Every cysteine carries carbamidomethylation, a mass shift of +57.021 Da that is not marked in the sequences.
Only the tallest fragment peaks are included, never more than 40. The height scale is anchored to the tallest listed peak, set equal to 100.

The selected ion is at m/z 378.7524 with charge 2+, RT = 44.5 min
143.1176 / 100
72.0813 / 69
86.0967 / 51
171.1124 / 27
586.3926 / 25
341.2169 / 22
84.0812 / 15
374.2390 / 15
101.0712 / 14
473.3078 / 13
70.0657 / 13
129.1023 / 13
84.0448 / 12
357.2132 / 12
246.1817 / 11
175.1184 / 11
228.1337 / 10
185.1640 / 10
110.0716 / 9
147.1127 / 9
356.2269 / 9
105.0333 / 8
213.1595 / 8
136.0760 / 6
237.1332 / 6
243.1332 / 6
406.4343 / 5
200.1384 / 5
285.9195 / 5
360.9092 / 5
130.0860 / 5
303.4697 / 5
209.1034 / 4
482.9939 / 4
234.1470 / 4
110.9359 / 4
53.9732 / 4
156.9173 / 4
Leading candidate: AVLVQVK (confident)
Mods: none; Chemical formula: C35H65N9O9; Precursor error: -0.4 ppm; Intensity explained: 81%; Backbone bonds with an ion: 5 of 6; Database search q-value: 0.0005; Source protein: Glutamine--fructose-6-phosphate aminotransferase [isomerizing] (glmS, A0ABM5M438); Species: Bacillus atrophaeus; Measured neutral mass: 755.490 Da
Assigned peaks:
* 143.1176 = a2
* 72.0813 = immonium V
* 86.0967 = immonium L/I
* 171.1124 = b2
* 586.3926 = y5
* 341.2169 = LVQ internal
* 84.0812 = immonium K-NH3
* 374.2390 = y3
* 101.0712 = immonium Q
* 473.3078 = y4
* 129.1023 = y1-H2O
* 84.0448 = immonium Q-NH3
* 357.2132 = y3-NH3
* 246.1817 = y2
* 228.1337 = VQ internal
* 185.1640 = VL-CO internal
* 147.1127 = y1
* 356.2269 = y3-H2O
* 213.1595 = VL internal
* 200.1384 = VQ-CO internal
* 130.0860 = y1-NH3

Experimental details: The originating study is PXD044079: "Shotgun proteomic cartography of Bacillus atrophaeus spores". The origin of the sample is Bacillus atrophaeus ATCC 9372. Sample details: strain: ATCC 9372; material: spores; extract: SDS-PAGE single band, trypsin digest. Protease: trypsin. Source instrument: Q Exactive HF.